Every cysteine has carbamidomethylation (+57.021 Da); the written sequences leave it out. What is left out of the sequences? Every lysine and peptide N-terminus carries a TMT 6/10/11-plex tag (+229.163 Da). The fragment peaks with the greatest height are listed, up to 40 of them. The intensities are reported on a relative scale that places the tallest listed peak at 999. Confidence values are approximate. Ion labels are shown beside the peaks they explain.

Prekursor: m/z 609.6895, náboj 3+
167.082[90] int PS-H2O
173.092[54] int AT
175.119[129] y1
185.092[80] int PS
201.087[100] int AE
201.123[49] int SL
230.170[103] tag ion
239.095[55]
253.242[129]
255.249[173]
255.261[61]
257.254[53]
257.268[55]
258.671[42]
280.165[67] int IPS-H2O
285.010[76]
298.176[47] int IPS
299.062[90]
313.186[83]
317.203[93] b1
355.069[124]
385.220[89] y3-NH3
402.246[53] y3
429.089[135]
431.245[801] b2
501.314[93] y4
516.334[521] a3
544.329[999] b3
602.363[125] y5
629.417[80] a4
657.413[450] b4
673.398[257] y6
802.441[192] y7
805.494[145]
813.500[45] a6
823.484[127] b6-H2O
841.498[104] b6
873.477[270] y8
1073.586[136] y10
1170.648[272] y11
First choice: SNIIPSLAEATVNLR
Probability: 0.99
Calculated mass: 1826.0465 Da; Precursor mass error: +0.1 ppm; Matched intensity: 82%; Cleavages seen: 13 of 14; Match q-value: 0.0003; Measured neutral mass: 1826.047 Da; Residues the ladder does not order: N13-L14

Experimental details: The sample under study is from Cyprinodon variegatus. Experimental condition: run type: fraction series; material: liver; sex: male; TMT mix: 5 ethinyl estradiol 100 ng/L pools and 5 solvent control (DMSO) pools; time: 7 days exposure. The peptides come from proteins digested with trypsin. Instrument: LTQ Orbitrap Elite.